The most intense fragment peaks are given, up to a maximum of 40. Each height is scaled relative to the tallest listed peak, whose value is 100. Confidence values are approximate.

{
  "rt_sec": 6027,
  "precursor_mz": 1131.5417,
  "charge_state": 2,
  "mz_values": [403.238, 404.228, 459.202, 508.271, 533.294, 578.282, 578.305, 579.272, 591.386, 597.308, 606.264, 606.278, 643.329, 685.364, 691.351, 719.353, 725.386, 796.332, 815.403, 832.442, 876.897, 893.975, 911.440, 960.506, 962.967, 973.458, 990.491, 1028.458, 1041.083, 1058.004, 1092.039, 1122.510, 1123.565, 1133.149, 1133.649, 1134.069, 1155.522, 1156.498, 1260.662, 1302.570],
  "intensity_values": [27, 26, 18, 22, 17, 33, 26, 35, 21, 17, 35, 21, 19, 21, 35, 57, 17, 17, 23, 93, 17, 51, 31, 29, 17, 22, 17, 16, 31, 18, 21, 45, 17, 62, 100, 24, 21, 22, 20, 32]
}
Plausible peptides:
  FGINC(pam)LIQFEDFAN(deam)ANAFR (75%)
  anything else (25%)
Neutral mass: 2261.069 Da
Annotation:
578.31	y5
911.44	y8
1155.52	y10
1302.57	y11
1058.00	y18²⁺
606.26	b5
719.35	b6
832.44	b7
960.51	b8
815.40	b7-NH3
1122.51	precursor-H2O²⁺
459.20	GINC(pam) internal

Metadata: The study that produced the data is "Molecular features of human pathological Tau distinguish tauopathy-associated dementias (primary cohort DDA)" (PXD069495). Species of origin: Homo sapiens. The sample: material: cerebral cortex; clinical group: chronic traumatic encephalopathy; extract: sarkosyl-insoluble fraction. Proteolysis: trypsin. The measurements were made on timsTOF Pro.